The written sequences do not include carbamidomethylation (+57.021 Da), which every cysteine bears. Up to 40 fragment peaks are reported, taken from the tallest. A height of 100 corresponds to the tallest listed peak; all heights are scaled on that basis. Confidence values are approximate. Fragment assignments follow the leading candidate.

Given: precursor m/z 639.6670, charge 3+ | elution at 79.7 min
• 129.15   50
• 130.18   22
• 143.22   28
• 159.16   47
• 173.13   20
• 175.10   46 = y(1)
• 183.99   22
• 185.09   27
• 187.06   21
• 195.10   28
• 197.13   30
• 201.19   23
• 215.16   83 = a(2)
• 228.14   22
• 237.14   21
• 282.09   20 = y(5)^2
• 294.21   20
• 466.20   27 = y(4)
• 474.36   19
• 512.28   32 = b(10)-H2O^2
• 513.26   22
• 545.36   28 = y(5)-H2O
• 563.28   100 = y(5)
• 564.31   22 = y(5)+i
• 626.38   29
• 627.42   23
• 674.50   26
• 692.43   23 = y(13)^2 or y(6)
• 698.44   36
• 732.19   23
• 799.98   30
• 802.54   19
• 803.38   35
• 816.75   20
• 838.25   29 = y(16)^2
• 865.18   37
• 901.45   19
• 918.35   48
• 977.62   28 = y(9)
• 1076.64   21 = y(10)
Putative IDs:
* EISGFGIHVTAIEPGSFR (high)
From protein: Short chain dehydrogenase (MSMEG_3426, A0QXU2)
Precursor neutral mass: 1915.979 Da

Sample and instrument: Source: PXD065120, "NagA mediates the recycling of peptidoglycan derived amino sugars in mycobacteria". This sample is of Mycolicibacterium smegmatis origin. The enzyme used for digestion was trypsin. The measurements were made on Orbitrap Fusion. Fragment m/z values are accurate only to about 0.5.